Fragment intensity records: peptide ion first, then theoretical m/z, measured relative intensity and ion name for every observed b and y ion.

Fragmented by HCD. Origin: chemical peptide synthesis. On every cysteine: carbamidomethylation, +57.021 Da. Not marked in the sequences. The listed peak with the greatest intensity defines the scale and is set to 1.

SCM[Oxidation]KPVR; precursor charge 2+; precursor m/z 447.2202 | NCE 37
175.119 ... 0.48 = y1
248.070 ... 0.27 = b2
371.240 ... 1.00 = y3
403.704 ... 0.07 = y6++
499.335 ... 0.52 = y4
646.370 ... 0.16 = y5

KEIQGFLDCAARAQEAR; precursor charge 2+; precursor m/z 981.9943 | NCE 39
175.119 ... 1.00 = y1
246.156 ... 0.91 = y2
258.145 ... 0.18 = b2
371.229 ... 0.15 = b3
516.754 ... 0.68 = y9++
574.294 ... 0.20 = y5
732.854 ... 0.10 = y13++
853.426 ... 0.27 = y15++

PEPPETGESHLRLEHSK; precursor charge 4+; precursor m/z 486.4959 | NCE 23
147.113 ... 0.01 = y1
227.103 ... 0.25 = b2
234.145 ... 0.01 = y2
324.155 ... 0.08 = b3
340.530 ... 0.01 = y8+++
369.540 ... 0.03 = y9+++
371.204 ... 0.01 = y3
385.219 ... 0.01 = y6++
412.555 ... 0.01 = y10+++
421.208 ... 0.07 = b4
431.562 ... 0.06 = y11+++
441.761 ... 0.01 = y7++
444.218 ... 0.01 = b12+++
465.244 ... 0.13 = y12+++
508.258 ... 0.01 = y13+++
510.291 ... 0.03 = y8++
540.609 ... 0.07 = y14+++
550.251 ... 0.11 = b5
553.807 ... 0.09 = y9++
570.613 ... 0.01 = b15+++
572.960 ... 1.00 = y15+++
599.624 ... 0.01 = b16+++
615.974 ... 0.01 = y16+++
618.328 ... 0.07 = y10++
646.839 ... 0.25 = y11++
651.298 ... 0.01 = b6
697.363 ... 0.17 = y12++
708.320 ... 0.01 = b7
761.884 ... 0.01 = y13++
786.886 ... 0.01 = b14++
810.410 ... 0.02 = y14++
837.362 ... 0.01 = b8

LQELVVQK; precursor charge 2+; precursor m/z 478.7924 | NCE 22
147.113 ... 0.06 = y1
242.150 ... 0.62 = b2
275.171 ... 0.06 = y2
371.193 ... 0.10 = b3
374.240 ... 0.09 = y3
422.250 ... 0.20 = y7++
473.308 ... 0.07 = y4
583.345 ... 0.04 = b5
586.392 ... 0.14 = y5
715.435 ... 1.00 = y6
843.493 ... 0.10 = y7

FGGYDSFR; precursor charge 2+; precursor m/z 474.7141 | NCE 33
175.119 ... 0.12 = y1
205.097 ... 0.29 = b2
262.119 ... 0.12 = b3
322.187 ... 0.04 = y2
409.219 ... 0.26 = y3
524.246 ... 0.28 = y4
687.310 ... 0.13 = y5
744.331 ... 0.48 = y6
801.353 ... 1.00 = y7

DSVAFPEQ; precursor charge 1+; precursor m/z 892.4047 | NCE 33
147.076 ... 0.17 = y1
203.066 ... 0.03 = b2
276.119 ... 0.08 = y2
302.135 ... 0.20 = b3
373.172 ... 1.00 = y3
520.240 ... 0.11 = y4
591.277 ... 0.01 = y5
617.293 ... 0.01 = b6

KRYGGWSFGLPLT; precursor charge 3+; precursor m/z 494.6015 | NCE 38
120.066 ... 1.00 = y1
233.150 ... 0.08 = y2
285.203 ... 0.03 = b2
330.202 ... 0.12 = y3
374.698 ... 0.04 = b6++
418.214 ... 0.09 = b7++
491.748 ... 0.03 = b8++
505.288 ... 0.02 = b4
520.259 ... 0.43 = b9++
562.310 ... 0.10 = b5
576.801 ... 0.23 = b10++
625.327 ... 0.03 = b11++
748.389 ... 0.10 = b6
835.421 ... 0.10 = b7
982.489 ... 0.03 = b8
1039.511 ... 0.50 = b9
1152.595 ... 0.10 = b10

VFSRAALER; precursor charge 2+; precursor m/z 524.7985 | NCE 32
175.119 ... 1.00 = y1
247.144 ... 0.19 = b2
304.162 ... 0.03 = y2
316.679 ... 0.02 = b6++
334.176 ... 0.02 = b3
358.214 ... 0.03 = y6++
373.221 ... 0.01 = b7++
401.730 ... 0.10 = y7++
417.246 ... 0.05 = y3
437.743 ... 0.02 = b8++
475.264 ... 0.08 = y8++
488.283 ... 0.11 = y4
490.277 ... 0.11 = b4
559.320 ... 0.30 = y5
561.314 ... 0.03 = b5
632.352 ... 0.10 = b6
745.436 ... 0.17 = b7
802.453 ... 0.03 = y7
874.478 ... 0.53 = b8

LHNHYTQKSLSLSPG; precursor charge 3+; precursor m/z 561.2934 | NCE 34
173.092 ... 1.00 = y2
251.150 ... 0.14 = b2
260.124 ... 0.07 = y3
365.193 ... 0.04 = b3
383.685 ... 0.01 = b6++
447.714 ... 0.02 = b7++
502.252 ... 0.04 = b4
511.762 ... 0.01 = b8++
555.278 ... 0.07 = b9++
611.820 ... 0.02 = b10++
655.336 ... 0.04 = b11++
659.344 ... 0.01 = y12++
660.356 ... 0.01 = y7
665.315 ... 0.05 = b5
711.878 ... 0.01 = b12++
716.365 ... 0.01 = y13++
755.394 ... 0.02 = b13++
766.363 ... 0.02 = b6
894.422 ... 0.07 = b7
1022.517 ... 0.01 = b8
1109.549 ... 0.01 = b9

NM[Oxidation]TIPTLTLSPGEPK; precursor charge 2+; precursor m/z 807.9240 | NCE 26
147.113 ... 0.01 = y1
244.166 ... 0.05 = y2
262.086 ... 0.26 = b2
363.133 ... 0.17 = b3
373.208 ... 0.01 = y3
476.217 ... 0.08 = b4
527.282 ... 0.14 = y5
570.319 ... 0.03 = y11++
573.270 ... 0.01 = b5
614.314 ... 0.06 = y6
626.861 ... 0.01 = y12++
674.318 ... 0.01 = b6
727.398 ... 0.02 = y7
787.402 ... 0.01 = b7
828.446 ... 0.05 = y8
888.450 ... 0.01 = b8
941.530 ... 0.02 = y9
1001.534 ... 0.01 = b9
1042.578 ... 0.02 = y10
1088.566 ... 0.01 = b10
1139.631 ... 1.00 = y11
1252.715 ... 0.04 = y12
1353.762 ... 0.07 = y13
1371.682 ... 0.01 = b13

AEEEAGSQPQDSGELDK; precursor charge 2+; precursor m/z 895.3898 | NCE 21
147.113 ... 0.05 = y1
201.087 ... 0.06 = b2
262.140 ... 0.07 = y2
330.130 ... 0.10 = b3
375.224 ... 0.06 = y3
459.172 ... 0.13 = b4
530.209 ... 0.20 = b5
561.288 ... 0.06 = y5
587.231 ... 0.09 = b6
648.320 ... 0.09 = y6
674.263 ... 0.10 = b7
730.829 ... 0.07 = y14++
763.347 ... 0.09 = y7
795.350 ... 0.20 = y15++
802.321 ... 0.45 = b8
988.458 ... 1.00 = y9
1116.517 ... 0.14 = y10
1203.549 ... 0.10 = y11
1260.570 ... 0.36 = y12
1331.607 ... 0.19 = y13

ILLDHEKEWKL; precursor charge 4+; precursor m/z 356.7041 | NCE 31
132.102 ... 0.27 = y1
227.175 ... 0.17 = b2
260.197 ... 1.00 = y2
323.843 ... 0.13 = y7+++
446.276 ... 0.33 = y3
485.261 ... 0.63 = y7++
542.775 ... 0.66 = y8++
575.319 ... 0.13 = y4
599.317 ... 0.29 = y9++
703.414 ... 0.13 = y5
832.456 ... 0.35 = y6